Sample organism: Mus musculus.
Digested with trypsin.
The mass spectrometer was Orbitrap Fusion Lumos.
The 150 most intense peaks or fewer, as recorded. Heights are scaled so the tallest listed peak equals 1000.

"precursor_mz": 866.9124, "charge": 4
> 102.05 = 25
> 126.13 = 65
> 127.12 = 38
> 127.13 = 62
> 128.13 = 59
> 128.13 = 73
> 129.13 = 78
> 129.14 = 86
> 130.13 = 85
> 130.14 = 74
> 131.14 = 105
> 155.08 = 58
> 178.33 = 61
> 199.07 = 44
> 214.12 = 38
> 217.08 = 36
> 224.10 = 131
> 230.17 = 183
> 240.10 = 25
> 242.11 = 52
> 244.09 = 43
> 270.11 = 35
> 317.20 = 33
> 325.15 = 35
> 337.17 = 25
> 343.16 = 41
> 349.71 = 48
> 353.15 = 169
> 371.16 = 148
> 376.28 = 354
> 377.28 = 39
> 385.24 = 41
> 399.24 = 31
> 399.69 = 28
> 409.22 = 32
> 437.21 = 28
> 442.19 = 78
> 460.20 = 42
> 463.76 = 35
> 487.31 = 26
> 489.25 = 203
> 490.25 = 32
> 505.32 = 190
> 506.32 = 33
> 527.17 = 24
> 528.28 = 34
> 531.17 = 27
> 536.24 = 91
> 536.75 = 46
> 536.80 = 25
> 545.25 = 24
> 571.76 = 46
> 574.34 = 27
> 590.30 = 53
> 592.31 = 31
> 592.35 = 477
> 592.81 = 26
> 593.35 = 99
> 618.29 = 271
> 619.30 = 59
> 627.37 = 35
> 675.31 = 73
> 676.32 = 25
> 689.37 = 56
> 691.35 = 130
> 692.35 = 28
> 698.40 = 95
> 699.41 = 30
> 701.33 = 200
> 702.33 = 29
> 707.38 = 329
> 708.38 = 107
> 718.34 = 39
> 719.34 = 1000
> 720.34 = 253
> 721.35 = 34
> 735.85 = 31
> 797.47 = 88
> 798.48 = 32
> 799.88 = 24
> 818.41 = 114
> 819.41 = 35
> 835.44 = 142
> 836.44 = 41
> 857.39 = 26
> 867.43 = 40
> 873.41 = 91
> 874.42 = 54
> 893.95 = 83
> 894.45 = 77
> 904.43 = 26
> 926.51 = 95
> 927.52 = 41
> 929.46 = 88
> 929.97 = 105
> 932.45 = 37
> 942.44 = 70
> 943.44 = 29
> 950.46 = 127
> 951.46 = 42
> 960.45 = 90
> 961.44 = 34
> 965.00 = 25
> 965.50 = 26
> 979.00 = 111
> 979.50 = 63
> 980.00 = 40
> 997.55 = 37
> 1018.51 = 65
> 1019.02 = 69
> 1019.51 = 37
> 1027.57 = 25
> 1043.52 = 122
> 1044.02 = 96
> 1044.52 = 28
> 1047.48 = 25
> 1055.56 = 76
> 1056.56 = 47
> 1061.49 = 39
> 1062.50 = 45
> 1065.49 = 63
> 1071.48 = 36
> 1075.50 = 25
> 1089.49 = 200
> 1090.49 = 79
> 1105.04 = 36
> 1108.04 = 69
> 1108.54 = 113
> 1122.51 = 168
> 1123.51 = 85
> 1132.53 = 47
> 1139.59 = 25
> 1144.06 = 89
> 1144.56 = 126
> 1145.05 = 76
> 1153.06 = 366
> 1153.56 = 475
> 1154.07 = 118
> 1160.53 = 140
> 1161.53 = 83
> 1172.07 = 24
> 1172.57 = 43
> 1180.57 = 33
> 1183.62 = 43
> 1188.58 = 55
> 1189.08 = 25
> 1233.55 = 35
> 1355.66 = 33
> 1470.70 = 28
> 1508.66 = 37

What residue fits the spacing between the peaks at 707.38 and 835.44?
The distance between the peaks is 128.06, which fits the residue mass of glutamine (Q), 128.06.

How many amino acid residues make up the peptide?
Peptide length = 27 residues.

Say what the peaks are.
mz,ion
102.05,Imm-E
126.13,tag reporter
127.12,tag reporter
127.13,tag reporter
128.13,tag reporter
128.13,tag reporter
129.13,tag reporter
129.14,tag reporter
130.13,tag reporter
130.14,tag reporter
131.14,tag reporter
155.08,int. PG
199.07,int. SE-18
217.08,int. SE
224.10,int. PGS-18
230.17,tag ion
242.11,int. PGS
244.09,int. DQ
270.11,int. PGD
317.20,b1
343.16,int. TPGS
371.16,int. PGSE
376.28,y1
377.28,y1+i
409.22,y5-18^2
442.19,int. PGSEA
487.31,y2-18
489.25,b3
490.25,b3+i
505.32,y2
506.32,y2+i
574.34,y3-18
590.30,a4
592.35,y3
593.35,y3+i
618.29,b4
619.30,b4+i
627.37,int. PGDK[TMT6plex]
689.37,y4-18
691.35,a5
692.35,a5+i
698.40,int. PGDK[TMT6plex]A
699.41,int. PGDK[TMT6plex]A+i
701.33,b5-18
702.33,b5-18+i
707.38,y4
708.38,y4+i
719.34,b5
720.34,b5+i
721.35,b5+2i
797.47,int. PGDK[TMT6plex]AV
798.48,int. PGDK[TMT6plex]AV+i
818.41,y5-17
819.41,y5-17+i
835.44,y5
836.44,y5+i
873.41,b7
874.42,b7+i
893.95,b14^2
894.45,b14^2+i
929.46,b15^2
929.97,b15^2+i
932.45,y6-18
942.44,b8-18
943.44,b8-18+i
950.46,y6
951.46,y6+i
960.45,b8
961.44,b8+i
979.00,b16^2
979.50,b16^2+i
980.00,b16^2+2i
1018.51,y14^2
1019.02,y14^2+i
1019.51,y14^2+2i
1043.52,b17^2
1044.02,b17^2+i
1044.52,b17^2+2i
1047.48,y7-18
1061.49,a9
1062.50,a9+i
1065.49,y7
1071.48,b9-18
1089.49,b9
1090.49,b9+i
1108.04,b18^2
1108.54,b18^2+i
1122.51,y8
1123.51,y8+i
1132.53,a10
1144.06,y17-18^2
1144.56,y17-18^2+i
1145.05,y17-18^2+2i
1153.06,y17^2
1153.56,y17^2+i
1154.07,y17^2+2i
1160.53,b10
1161.53,b10+i
1172.07,b19^2
1172.57,b19^2+i
1188.58,y18^2
1189.08,y18^2+i
1233.55,y9-17
1508.66,y11

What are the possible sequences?
[TMT6plex]-SGDETPGSEAPGDK[TMT6plex]AVEEQGDDQDSEK[TMT6plex]
Probability correct: 99%
Other possibilities: -

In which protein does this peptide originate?
Heterogeneous nuclear ribonucleoprotein U-like protein 2 (Hnrnpul2, Q00PI9), residues 159 to 185.

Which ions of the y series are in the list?
y1, y2, y3, y4, y5, y6, y7, y8, y11, y14, y17 and y18.